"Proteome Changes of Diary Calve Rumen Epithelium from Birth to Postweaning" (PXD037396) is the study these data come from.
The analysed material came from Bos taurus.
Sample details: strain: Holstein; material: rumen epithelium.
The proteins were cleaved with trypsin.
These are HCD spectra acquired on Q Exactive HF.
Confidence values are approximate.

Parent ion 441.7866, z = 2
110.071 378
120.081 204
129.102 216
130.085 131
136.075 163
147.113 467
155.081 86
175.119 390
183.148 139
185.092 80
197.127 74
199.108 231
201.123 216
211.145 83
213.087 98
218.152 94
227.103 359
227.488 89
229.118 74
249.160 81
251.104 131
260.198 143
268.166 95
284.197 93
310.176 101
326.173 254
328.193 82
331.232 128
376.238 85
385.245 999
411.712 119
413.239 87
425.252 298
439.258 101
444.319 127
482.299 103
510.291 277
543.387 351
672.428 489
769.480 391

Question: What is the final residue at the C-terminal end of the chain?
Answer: Lysine (K)

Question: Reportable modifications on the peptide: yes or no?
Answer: No reportable modification.

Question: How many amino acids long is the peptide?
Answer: Number of residues: 8.

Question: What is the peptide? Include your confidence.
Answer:
* LPEVIALK 0.99

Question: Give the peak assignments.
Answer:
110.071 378 none
120.081 204 none
129.102 216 y1-H2O
130.085 131 y1-NH3
136.075 163 none
147.113 467 y1
155.081 86 none
175.119 390 none
183.148 139 a2
185.092 80 none
197.127 74 none
199.108 231 PE-CO internal
201.123 216 EV-CO internal
211.145 83 b2
213.087 98 none
218.152 94 none
227.103 359 PE internal
227.488 89 none
229.118 74 EV internal
249.160 81 none
251.104 131 none
260.198 143 y2
268.166 95 none
284.197 93 VIA internal
310.176 101 none
326.173 254 PEV internal
328.193 82 none
331.232 128 y3
376.238 85 y7-H2O 2+
385.245 999 y7 2+
411.712 119 none
413.239 87 EVIA internal
425.252 298 none
439.258 101 b4
444.319 127 y4
482.299 103 none
510.291 277 PEVIA internal
543.387 351 y5
672.428 489 y6
769.480 391 y7